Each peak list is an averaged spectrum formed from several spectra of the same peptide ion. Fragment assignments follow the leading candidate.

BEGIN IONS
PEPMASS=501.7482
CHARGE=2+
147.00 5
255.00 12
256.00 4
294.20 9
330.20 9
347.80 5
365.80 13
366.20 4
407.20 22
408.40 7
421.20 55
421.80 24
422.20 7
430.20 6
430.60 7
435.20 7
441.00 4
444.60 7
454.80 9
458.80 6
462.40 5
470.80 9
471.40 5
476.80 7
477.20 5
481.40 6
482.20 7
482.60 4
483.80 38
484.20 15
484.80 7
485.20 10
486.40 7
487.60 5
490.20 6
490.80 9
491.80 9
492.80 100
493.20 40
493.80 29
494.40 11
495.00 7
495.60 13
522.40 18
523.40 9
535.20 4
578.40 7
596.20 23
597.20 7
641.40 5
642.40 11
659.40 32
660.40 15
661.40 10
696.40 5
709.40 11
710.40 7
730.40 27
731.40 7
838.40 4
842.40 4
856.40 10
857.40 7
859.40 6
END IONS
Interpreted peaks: p-H2O(2+) at 492.80 | y7-H2O(2+) at 421.20 | y5 at 659.40 | y6 at 730.40 | b5 at 596.20 | y3 at 407.20 | y4 at 522.40 | y5 isotope at 660.40 | y6(2+) at 365.80 | y5-NH3 at 642.40 | b6 at 709.40 | b7 at 856.40 | y2 at 294.20 | y5(2+) at 330.20 | y3 isotope at 408.40 | b5 isotope at 597.20 | y6 isotope at 731.40 | b6 isotope at 710.40 | y7 at 859.40 | y7(2+) at 430.20 | y5-H2O at 641.40 | y1 at 147.00 | b7-H2O at 838.40 | y7-NH3 at 842.40
Likeliest peptide: [+42.0106]-TEAHDLFK - confident
Chemical formula: C45H67N11O15 | Order taken from the database: none

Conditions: Biological source: Danio rerio. Frag. method: CID. MS2 resolution: low (0.5 m/z tolerance).